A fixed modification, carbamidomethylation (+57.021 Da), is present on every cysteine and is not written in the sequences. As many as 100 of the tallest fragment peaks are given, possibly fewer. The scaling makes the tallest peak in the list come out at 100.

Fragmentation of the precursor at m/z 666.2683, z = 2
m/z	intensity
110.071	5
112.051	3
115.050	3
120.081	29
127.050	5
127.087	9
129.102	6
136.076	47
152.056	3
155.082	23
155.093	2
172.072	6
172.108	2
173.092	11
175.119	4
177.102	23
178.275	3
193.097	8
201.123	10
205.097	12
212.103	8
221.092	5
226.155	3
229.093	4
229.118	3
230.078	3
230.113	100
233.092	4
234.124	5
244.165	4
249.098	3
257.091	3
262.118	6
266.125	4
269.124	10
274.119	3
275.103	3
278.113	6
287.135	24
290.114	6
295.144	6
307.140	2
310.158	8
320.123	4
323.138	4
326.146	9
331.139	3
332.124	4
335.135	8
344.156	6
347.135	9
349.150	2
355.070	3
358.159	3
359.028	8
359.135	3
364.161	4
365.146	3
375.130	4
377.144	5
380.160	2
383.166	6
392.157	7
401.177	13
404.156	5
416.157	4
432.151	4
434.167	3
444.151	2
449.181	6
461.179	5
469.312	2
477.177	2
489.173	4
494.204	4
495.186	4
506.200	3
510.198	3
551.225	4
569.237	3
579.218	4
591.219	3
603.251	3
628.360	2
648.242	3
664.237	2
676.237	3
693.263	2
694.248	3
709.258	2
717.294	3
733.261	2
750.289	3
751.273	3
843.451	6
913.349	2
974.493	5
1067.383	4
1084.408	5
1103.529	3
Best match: GFGDGYNGYGGGPGG, probability 0.99
Formula: C58H74N16O21; Calculated monoisotopic mass: 1330.5214 Da; Mass error: +0.5 ppm; Explained intensity: 60%; Bonds covered: 8 of 14; Neutral mass: 1330.522 Da; Peptide ends: one end was not made by the enzyme
Labelled peaks: 230.113 (y3); 287.135 (y4); 344.156 (y5); 401.177 (y6); 205.097 (b2); 262.118 (b3); 377.144 (b4); 434.167 (b5); 115.050 (y2-H2O); 212.103 (y3-H2O); 269.124 (y4-H2O); 359.135 (b4-H2O); 416.157 (b5-H2O); 579.218 (b6-H2O); 693.263 (b7-H2O); 694.248 (b7-NH3); 750.289 (b8-H2O); 751.273 (b8-NH3); 913.349 (b9-H2O); 1084.408 (b12-H2O); 177.102 (a2); 234.124 (a3); 349.150 (a4); 127.087 (internal-GP-CO); 155.082 (internal-GP); 172.072 (internal-NG); 193.097 (internal-GY-CO); 221.092 (internal-GY); 230.078 (internal-GDG); 278.113 (internal-YN); 320.123 (internal-FGD); 335.135 (internal-GYN); 392.157 (internal-GYNG); 120.081 (imm F); 136.076 (imm Y)

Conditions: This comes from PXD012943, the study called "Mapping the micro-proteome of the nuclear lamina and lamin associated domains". The biological source of the sample is Mus musculus. Peptides were generated by digestion with trypsin. The spectra come from LTQ Orbitrap, and fragmentation was by HCD.